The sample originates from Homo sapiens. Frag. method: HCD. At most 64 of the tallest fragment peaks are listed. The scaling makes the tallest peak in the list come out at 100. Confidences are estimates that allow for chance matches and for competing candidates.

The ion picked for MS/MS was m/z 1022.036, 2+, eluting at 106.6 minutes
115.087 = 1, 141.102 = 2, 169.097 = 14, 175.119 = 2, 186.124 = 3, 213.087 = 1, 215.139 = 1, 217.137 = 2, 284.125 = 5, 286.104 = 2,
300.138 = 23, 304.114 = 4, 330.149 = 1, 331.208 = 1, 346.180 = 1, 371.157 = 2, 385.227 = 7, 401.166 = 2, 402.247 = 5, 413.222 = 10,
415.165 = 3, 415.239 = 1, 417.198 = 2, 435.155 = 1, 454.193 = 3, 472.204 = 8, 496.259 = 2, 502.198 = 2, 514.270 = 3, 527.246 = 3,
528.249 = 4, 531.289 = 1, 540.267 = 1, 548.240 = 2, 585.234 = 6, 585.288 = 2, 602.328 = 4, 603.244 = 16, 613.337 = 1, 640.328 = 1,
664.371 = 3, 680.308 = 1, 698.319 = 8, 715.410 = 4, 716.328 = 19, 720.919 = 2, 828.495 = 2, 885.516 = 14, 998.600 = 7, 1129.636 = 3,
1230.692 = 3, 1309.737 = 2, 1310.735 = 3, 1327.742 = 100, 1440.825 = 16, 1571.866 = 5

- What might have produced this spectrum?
  TSDPAMLPTMIGLLAEAGVR
Confidence: near certain, 99%

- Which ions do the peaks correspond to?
  1327.742 y13, 300.138 PAM internal, 716.328 b7, 603.244 b6, 1440.825 y14, 169.097 PA internal, 885.516 y9, 413.222 PAML internal, 698.319 b7-H2O, 472.204 b5, 998.600 y10, 585.234 b6-H2O, 1571.866 y15, 284.125 DPA internal, 402.247 y4, 304.114 b3, 602.328 y6, 715.410 y7, 415.165 DPAM internal, 454.193 b5-H2O, 664.371 y13++, 1230.692 y12, 1310.735 y13-H2O isotope, 1129.636 y11, 141.102 PA-CO internal, 286.104 b3-H2O, 175.119 y1, 401.166 b4, 1309.737 y13-H2O, 720.919 y14++, 828.495 y8, 371.157 SDPA internal, 331.208 y3, 531.289 y5, 613.337 PTMIGL internal, 213.087 DP internal, 346.180 TMI internal, 415.239 MIGL internal, 330.149 PTM internal

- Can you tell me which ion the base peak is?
  The identity of the m/z 1327.742 peak is y13: the last 13 residues (PTMIGLLAEAGVR), charge 1+.

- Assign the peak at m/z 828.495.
  Assignment for m/z 828.495: y8, i.e. the last 8 residues (LLAEAGVR), charge 1+.

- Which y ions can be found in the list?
  y1, y3, y4, y5, y6, y7, y8, y9, y10, y11, y12, y13, y14 and y15.

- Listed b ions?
  b3, b4, b5, b6 and b7.